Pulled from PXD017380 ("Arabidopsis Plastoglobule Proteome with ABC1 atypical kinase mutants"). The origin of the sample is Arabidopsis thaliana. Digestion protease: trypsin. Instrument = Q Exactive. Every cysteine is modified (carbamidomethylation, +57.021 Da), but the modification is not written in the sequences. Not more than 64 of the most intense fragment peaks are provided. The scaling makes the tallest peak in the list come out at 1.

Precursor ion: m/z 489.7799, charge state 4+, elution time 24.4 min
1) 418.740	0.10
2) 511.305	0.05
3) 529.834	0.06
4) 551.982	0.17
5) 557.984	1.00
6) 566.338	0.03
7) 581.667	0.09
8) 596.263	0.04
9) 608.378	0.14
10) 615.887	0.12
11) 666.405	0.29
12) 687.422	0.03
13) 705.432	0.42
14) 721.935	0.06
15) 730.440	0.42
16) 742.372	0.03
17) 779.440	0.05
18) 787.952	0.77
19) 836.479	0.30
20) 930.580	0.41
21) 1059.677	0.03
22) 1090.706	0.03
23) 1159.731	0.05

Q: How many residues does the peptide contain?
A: Its length is 21 residues.

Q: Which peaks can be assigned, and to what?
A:
y10++	529.834
y17+++	557.984
y18+++	581.667
y6	608.378
y12++	615.887
y13++	666.405
y7	705.432
y15-NH3++	721.935
y15++	730.440
y16-NH3++	779.440
y16++	787.952
y17++	836.479
y9	930.580
y11	1159.731

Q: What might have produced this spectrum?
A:
1. AAAAPDGATATKPKPPPIGPK [0.99]